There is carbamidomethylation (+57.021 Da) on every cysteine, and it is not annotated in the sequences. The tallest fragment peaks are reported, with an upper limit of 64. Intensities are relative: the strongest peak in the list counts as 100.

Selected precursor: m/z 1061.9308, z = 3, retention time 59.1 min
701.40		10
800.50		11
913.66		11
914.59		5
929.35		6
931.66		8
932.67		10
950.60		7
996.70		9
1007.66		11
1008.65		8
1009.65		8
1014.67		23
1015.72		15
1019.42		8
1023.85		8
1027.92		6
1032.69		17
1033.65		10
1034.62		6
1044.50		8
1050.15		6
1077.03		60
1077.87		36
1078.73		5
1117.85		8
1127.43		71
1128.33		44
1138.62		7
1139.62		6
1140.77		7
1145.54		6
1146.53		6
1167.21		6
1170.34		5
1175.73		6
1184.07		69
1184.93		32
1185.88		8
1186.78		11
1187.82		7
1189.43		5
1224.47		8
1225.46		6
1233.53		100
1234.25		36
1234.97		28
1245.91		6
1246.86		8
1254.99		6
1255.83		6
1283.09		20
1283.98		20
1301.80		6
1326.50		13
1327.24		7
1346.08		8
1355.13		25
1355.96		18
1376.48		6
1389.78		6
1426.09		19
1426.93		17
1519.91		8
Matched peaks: y26++ at 1233.53 | y24++ at 1127.43 | y25++ at 1184.07 | y23++ at 1077.03 | y29++ at 1355.13 | b11-H2O+ at 1014.67 | y27++ at 1283.09 | b11+ at 1032.69 | b11-H2O+ iso1 at 1015.72 | y28++ at 1326.50 | b10-H2O+ at 913.66 | b9-H2O+ at 800.50 | y11+ or b13+ at 1186.78 | b8-H2O+ at 701.40 | b11+ iso1 at 1033.65 | b10+ at 931.66 | y22-H2O++ at 1019.42 | b29++ at 1327.24 | b10-H2O+ iso1 at 914.59
Suggested sequence: GGTFLGSVVLTPGAAGPATASGKPFNLALALLSK
Posterior probability: 90%
Modified residues: none
Elemental formula: C146H239N37O42
Monoisotopic mass: 3182.7703 Da
Mass error: +0.1 ppm
Share of listed intensity explained: 50%
Bond coverage: 8 of 33
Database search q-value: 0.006
Protein: Uncharacterized protein (CHLRE_11g477850v5, A0A2K3D8G2)
Taxon: Chlamydomonas reinhardtii
Measured neutral mass: 3182.771 Da

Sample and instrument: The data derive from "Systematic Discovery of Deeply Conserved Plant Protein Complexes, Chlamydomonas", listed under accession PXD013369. Source organism: Chlamydomonas reinhardtii. Cleaved with trypsin. The data were collected using CID fragmentation. Fragment tolerance: 0.5 m/z.